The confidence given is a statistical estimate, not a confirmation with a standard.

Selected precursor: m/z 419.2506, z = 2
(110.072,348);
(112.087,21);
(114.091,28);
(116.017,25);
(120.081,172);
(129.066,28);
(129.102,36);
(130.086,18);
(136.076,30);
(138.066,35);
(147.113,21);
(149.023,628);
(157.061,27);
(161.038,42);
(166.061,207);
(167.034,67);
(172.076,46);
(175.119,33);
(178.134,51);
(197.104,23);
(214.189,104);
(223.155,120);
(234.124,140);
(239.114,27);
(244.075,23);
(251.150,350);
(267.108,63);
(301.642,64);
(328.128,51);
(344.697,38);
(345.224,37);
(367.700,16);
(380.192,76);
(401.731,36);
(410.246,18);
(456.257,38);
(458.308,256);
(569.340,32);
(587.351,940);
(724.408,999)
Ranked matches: {"IHEVALR": "80%", "HIIEGLR": "10%"}
Precursor neutral mass: 836.487 Da
Assigned peaks for the leading candidate: 724.408 -> y6, 587.351 -> y5, 251.150 -> b2, 110.072 -> imm(H), 458.308 -> y4, 223.155 -> a2, 380.192 -> b3, 267.108 -> int. HE, 175.119 -> y1, 569.340 -> y5-H2O, 239.114 -> int. HE-CO, 112.087 -> imm(R-NH3), 410.246 -> parent-H2O 2+

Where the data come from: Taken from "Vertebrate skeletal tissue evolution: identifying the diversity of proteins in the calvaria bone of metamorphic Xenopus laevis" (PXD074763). organism=Xenopus laevis. Sample details: material: calvaria bone (frontoparietal); time: stage NF60 (metamorphic tadpole). Proteins were subjected to digestion with trypsin. The measurements were made on Q Exactive HF-X. Note that fragments of known charge are reported as if singly charged.